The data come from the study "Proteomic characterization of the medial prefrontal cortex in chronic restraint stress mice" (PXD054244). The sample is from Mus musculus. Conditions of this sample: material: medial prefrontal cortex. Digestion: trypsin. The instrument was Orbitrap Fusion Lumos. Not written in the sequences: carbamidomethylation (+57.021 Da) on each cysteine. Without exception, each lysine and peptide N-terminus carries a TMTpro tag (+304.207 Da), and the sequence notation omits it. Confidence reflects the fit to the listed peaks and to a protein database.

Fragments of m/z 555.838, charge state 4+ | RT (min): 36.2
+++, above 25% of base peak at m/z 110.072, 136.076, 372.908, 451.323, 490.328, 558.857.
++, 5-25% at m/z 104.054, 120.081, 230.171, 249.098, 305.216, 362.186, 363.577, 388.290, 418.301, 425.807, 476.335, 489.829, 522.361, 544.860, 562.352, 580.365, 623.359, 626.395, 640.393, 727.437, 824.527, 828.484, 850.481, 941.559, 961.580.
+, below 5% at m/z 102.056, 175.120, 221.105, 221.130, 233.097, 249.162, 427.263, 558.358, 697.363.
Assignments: 451.323 (y1) | 580.365 (y2) | 727.437 (y3) | 828.484 (y4) | 418.301 (b1) | 425.807 (b2^2) | 490.328 (b3^2) | 558.857 (b4^2) | 372.908 (b4^3) | 640.393 (b5^2) | 427.263 (b5^3) | 562.352 (y2-18) | 102.056 (immonium E) | 110.072 (immonium H) | 120.081 (immonium F) | 136.076 (immonium Y) | 305.216 (cleaved tag)
Sequences that fit:
1. LKEHYLTFEK (0.99)
Modified residues: only the fixed ones | Molecular formula: C86[13C]21H169N17[15N]6O26 | Share of listed intensity explained: 72% | Bond coverage: 9 of 9 | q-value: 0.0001 | Protein's organism: Mus musculus | Residues the ladder does not order: none